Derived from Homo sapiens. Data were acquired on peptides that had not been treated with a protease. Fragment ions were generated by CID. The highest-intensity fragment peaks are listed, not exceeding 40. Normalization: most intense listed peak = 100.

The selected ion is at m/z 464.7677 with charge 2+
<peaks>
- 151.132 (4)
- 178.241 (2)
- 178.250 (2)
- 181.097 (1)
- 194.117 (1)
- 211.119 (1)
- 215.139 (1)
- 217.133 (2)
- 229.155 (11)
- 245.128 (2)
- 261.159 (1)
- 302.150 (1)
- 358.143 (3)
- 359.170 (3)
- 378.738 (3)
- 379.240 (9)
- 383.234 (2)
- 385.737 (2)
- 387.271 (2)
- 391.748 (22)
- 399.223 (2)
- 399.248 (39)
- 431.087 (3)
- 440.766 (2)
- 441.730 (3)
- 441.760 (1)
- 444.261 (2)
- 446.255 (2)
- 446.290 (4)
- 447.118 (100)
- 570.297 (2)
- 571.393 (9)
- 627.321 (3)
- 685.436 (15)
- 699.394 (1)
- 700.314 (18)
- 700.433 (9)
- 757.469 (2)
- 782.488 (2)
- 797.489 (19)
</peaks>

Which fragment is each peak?
y5+ = 571.393 | y6+ = 700.433 | y7+ = 797.489 | y7++ = 399.248 | b3+ = 358.143 | b7++ = 399.223

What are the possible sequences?
MPELRLGL (confidence 95%)
Probably co-isolated: GPFGPPM[Oxidation]PL [z=2] - y2+ = 229.155 | b3+ = 302.150 | b4+ = 359.170 | y5+ = 570.297 | y6+ = 627.321 | b7+ = 700.314